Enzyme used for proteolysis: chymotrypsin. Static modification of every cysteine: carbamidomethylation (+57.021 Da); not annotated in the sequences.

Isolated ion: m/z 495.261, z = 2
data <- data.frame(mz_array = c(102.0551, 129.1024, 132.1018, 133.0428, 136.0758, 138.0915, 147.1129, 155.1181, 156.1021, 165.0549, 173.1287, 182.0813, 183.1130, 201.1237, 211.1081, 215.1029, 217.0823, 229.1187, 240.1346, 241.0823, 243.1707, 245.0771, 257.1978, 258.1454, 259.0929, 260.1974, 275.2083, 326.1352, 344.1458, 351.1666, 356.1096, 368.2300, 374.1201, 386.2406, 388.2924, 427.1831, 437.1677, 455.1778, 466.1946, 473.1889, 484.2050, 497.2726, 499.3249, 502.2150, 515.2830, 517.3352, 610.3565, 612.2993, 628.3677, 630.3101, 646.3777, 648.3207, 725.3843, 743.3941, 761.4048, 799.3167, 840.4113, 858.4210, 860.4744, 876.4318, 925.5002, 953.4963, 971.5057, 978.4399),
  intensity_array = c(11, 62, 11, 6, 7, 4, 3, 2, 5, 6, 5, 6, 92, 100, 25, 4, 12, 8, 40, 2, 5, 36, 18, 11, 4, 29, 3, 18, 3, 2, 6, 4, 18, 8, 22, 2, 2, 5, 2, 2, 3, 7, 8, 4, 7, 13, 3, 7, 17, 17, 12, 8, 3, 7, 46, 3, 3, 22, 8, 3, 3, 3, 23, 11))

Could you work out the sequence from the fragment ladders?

Since the precursor at m/z 495.261 has charge 2+, its neutral mass is 988.507 Da.

The y-ion series, read from the C-terminus, with a start of 19.018 (water plus a proton):
y1 132.1018: +113.0840 = L/I
y2 260.1974: +128.0956 = K
y3 388.2924: +128.0950 = K
y4 517.3352: +129.0428 = E
y5 646.3777: +129.0425 = E
y6 761.4048: +115.0271 = D
y7 860.4744: +99.0696 = V
Delta (MH+ - last y): 129.04 = E

In the b series, reading runs from the N-terminus and begins at a proton (1.007):
b2 229.1187: +228.1114 = a gap that fits D + L/I, or E + V, or M + P (order open)
b3 344.1458: +115.0271 = D
b4 473.1889: +129.0431 = E
b(n) 858.4210: +385.2321 = a gap that this step does not resolve
Subtracting water and the last b ion from MH+: 113.08 = L/I

We match the spectrum to EVDEEKKL, calculated mass 988.508 Da. Note that the steps do not separate L from I.

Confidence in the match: very strong
Assigned peaks:
102.0551: a1
132.1018: y1
201.1237: a2
211.1081: b2-H2O
215.1029: int VD
217.0823: int DE-CO
229.1187: b2
240.1346: int EK-H2O
241.0823: int EE-H2O
243.1707: y2-NH3
245.0771: int DE
257.1978: int KK
258.1454: int EK
259.0929: int EE
260.1974: y2
326.1352: b3-H2O
344.1458: b3
356.1096: int DEE-H2O
368.2300: int EKK-H2O
374.1201: int DEE
386.2406: int EKK
388.2924: y3
455.1778: b4-H2O
473.1889: b4
499.3249: y4-H2O
502.2150: int DEEK
515.2830: int EEKK
517.3352: y4
628.3677: y5-H2O
646.3777: y5
743.3941: y6-H2O
761.4048: y6
840.4113: b7-H2O
858.4210: b7
860.4744: y7